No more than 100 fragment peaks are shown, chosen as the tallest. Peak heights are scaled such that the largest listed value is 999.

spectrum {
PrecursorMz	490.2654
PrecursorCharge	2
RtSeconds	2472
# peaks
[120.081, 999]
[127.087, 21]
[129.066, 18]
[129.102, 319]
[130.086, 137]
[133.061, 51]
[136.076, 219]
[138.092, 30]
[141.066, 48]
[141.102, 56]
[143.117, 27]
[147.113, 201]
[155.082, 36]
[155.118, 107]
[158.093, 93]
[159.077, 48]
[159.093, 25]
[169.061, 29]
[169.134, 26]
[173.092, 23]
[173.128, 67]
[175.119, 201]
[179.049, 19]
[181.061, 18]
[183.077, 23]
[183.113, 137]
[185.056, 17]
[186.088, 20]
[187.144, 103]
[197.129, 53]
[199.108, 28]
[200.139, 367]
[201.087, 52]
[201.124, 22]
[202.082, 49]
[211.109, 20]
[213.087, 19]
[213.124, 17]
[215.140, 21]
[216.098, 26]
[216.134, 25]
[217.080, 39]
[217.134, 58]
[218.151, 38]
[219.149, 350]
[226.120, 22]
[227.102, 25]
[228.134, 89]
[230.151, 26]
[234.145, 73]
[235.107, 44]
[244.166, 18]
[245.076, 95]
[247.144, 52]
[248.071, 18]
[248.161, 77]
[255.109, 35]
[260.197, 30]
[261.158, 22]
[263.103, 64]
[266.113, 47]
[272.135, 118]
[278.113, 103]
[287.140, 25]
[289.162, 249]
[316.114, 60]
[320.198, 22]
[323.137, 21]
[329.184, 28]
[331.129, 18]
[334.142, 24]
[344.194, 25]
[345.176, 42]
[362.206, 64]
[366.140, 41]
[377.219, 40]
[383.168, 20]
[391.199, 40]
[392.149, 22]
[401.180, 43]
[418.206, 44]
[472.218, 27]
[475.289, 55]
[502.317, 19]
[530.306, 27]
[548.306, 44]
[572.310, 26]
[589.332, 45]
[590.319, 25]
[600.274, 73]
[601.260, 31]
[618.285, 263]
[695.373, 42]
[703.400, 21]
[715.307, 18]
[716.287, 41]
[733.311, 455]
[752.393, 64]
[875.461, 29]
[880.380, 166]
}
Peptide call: NLYNLNTK
Reliability: almost certain
PTMs: none
Elemental formula: C43H70N12O14
Monoisotopic mass: 978.5134 Da
Intensity explained: 24%
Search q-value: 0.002
From protein: FeS assembly protein SufB (sufB, Q73PX8)
Location: 290-297
Measured neutral mass: 978.516 Da
Stretches of unproven order: N1-L2
Peak assignments:
- y1-H2O, 129.102
- y1-NH3, 130.086
- immonium Y, 136.076
- y1, 147.113
- a2, 200.139
- b2-NH3, 211.109
- b2, 228.134
- y2-H2O, 230.151
- y2, 248.161
- y3-H2O, 344.194
- y3-NH3, 345.176
- y3, 362.206
- b3, 391.199
- y4, 475.289
- y5-NH3, 572.310
- y5, 589.332
- y6, 752.393

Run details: Sample species: Treponema denticola ATCC 35405. SDS-PAGE for 6 min, in-gel trypsin digestion, Orbitrap (Q Exactive) LC-MS/MS, label-free quantification with MaxQuant. Sample details: strain: ATCC 35405. Enzyme: trypsin. Instrument: Q Exactive.